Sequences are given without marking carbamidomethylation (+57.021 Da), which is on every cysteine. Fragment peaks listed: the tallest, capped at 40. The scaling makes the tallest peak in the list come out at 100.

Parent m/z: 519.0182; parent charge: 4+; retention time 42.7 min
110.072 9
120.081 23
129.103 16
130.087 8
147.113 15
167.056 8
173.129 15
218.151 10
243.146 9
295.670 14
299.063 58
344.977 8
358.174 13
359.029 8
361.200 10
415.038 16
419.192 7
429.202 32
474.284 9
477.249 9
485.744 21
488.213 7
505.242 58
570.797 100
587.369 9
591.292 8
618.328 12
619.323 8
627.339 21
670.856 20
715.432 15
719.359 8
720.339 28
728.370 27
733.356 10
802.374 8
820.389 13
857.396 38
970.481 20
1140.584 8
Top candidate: NKDFIDSLGLLHEQNMAK (99%)
Modifications: none | Chemical formula: C90H145N25O29S | Precursor mass error: +3.7 ppm | Matched intensity: 75% | Backbone bonds with an ion: 13 of 17 | Taxon: Homo sapiens | Measured neutral mass: 2072.044 Da | Order taken from the database: N1-K2, G9-L10, Q14-M16
Peak assignments:
110.072,imm H
120.081,imm F
129.103,y1-H2O
130.087,y1-NH3
147.113,y1
218.151,y2
243.146,b2
358.174,b3
429.202,y7 2+
477.249,a4
485.744,y8 2+
488.213,b4-NH3
505.242,b4
570.797,y10 2+
591.292,y5
618.328,b5
627.339,y11 2+
670.856,y12 2+
719.359,y13-H2O 2+
720.339,y6
728.370,y13 2+
733.356,b6
802.374,b7-H2O
820.389,b7
857.396,y7
970.481,y8
1140.584,y10

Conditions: Taxonomy: Homo sapiens. For these spectra the fragmentation method was HCD.